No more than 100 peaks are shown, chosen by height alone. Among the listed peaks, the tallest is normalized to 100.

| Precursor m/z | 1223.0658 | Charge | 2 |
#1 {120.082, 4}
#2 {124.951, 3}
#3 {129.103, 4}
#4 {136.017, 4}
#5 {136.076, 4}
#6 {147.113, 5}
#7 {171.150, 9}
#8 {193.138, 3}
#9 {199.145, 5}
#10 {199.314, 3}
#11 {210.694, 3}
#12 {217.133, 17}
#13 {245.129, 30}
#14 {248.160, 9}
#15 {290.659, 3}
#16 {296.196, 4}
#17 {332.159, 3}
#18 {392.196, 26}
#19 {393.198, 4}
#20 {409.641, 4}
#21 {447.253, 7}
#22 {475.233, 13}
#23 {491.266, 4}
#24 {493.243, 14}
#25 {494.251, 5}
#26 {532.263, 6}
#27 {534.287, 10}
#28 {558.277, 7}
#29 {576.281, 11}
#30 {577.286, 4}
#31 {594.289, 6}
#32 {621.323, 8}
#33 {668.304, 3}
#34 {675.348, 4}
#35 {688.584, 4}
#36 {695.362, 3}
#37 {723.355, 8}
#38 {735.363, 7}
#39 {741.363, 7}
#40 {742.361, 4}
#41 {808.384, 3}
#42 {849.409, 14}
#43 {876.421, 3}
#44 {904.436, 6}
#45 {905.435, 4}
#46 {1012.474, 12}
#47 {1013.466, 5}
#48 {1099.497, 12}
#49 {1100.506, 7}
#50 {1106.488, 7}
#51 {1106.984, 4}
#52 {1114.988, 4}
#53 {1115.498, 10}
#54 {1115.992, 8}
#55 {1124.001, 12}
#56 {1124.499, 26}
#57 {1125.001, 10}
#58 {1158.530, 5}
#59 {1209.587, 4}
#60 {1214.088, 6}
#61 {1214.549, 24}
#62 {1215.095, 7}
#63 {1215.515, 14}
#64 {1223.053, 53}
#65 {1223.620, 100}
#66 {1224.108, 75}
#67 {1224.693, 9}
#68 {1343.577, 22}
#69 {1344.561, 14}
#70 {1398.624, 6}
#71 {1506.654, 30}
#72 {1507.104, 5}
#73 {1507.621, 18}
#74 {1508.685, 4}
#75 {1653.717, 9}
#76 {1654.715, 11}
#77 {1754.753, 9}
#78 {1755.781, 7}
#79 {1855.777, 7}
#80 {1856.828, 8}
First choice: VVPFFTTFYEDSYNNSSAQTK
Conf.: 99%
Formula: C112H157N25O37
Monoisotopic mass: 2444.1172 Da
Share of listed intensity explained: 48%
Bond coverage: 17 of 20
Source protein: GumN family protein (Celly_1544, F0R9N6)
Protein positions: 817-837
Precursor neutral mass: 2444.117 Da
Peak annotations:
120.08  immonium F
129.10  y(1)-H2O
136.08  immonium Y
147.11  y(1)
171.15  a(2)
199.15  b(2)
217.13  int. PF-CO
245.13  int. PF
248.16  y(2)
296.20  b(3)
392.20  int. PFF
393.20  int. PFF 13C
447.25  y(4)
491.27  int. VPFF
493.24  int. PFFT
494.25  int. PFFT 13C
534.29  y(5)
594.29  int. PFFTT
621.32  y(6)
735.36  y(7)
741.36  int. PFFTTF
742.36  int. PFFTTF 13C
849.41  y(8)
1012.47  y(9)
1099.50  y(10)
1100.51  y(10) 13C
1114.99  y(19)-H2O++
1115.50  y(19)-NH3++
1115.99  y(19)-NH3++ 13C
1124.00  y(19)++
1124.50  y(19)++ 13C
1125.00  y(19)++ 13C2
1214.55  y(11)
1343.58  y(12)
1506.65  y(13)
1653.72  y(14)
1654.72  y(14) 13C
1754.75  y(15)
1855.78  y(16)

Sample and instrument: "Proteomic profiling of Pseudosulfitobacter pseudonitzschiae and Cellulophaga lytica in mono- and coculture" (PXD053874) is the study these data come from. Species listed for the study: Cellulophaga lytica and Pseudosulfitobacter pseudonitzschiae. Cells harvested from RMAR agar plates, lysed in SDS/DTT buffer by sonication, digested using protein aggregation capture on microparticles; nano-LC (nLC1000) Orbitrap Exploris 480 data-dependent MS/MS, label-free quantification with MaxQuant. Sample conditions: material: cells from agar colonies; medium: RMAR agar (1.2% agar). enzyme=trypsin. Fragmentation: HCD; instrument: Orbitrap Exploris 480.